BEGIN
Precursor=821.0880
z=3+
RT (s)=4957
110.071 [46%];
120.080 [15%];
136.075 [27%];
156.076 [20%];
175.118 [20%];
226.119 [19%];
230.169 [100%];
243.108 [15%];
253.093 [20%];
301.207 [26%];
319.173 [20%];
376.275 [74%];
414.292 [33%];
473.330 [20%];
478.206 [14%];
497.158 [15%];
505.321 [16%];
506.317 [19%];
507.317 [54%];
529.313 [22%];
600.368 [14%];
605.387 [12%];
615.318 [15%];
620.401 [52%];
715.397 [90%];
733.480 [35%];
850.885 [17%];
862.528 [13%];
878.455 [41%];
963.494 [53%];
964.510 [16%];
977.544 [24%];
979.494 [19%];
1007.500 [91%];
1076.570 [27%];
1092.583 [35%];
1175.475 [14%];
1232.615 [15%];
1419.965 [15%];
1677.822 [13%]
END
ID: (+229.16)-ALWDYEPQHDDELLMK(+229.16)
Est. probability: 99%
Other possibilities: none close
Molecular formula: C106[13C]8H171N23[15N]2O33S
Matched intensity: 69%
Bonds covered: 14 of 15
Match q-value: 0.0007
Cleavage: one end was not made by the enzyme
Annotation: 110.07 -> Imm-H, 136.08 -> Imm-Y, 226.12 -> PQ internal, 230.17 -> tag ion, 253.09 -> HD internal, 301.21 -> b1, 376.28 -> y1, 414.29 -> b2, 478.21 -> PQHD internal, 507.32 -> y2, 600.37 -> b3, 615.32 -> y8++, 620.40 -> y3, 715.40 -> b4, 733.48 -> y4, 862.53 -> y5, 878.46 -> b5, 977.54 -> y6, 1007.50 -> b6, 1092.58 -> y7, 1232.62 -> b8

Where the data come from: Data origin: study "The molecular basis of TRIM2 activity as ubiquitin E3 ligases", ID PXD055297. Species in the dataset: Homo sapiens and Mus musculus. The study identifies ubiquitination substrates of the E3 ligase TRIM2 with ubiquitin-specific proximity labelling and TMT proteomics in transfected HEK293-T cells, maps TMEM106B ubiquitination sites and interactors, and profiles the full proteome of wild type versus TRIM2/TRIM3 double knockout mouse stem cell-derived neurons. Conditions of this sample: method: TMT isobaric labelling, high pH reversed-phase fractionation, nanoLC-MS/MS DDA; fraction: fraction 11. Enzyme used for proteolysis: trypsin. Peptide fragmentation: HCD.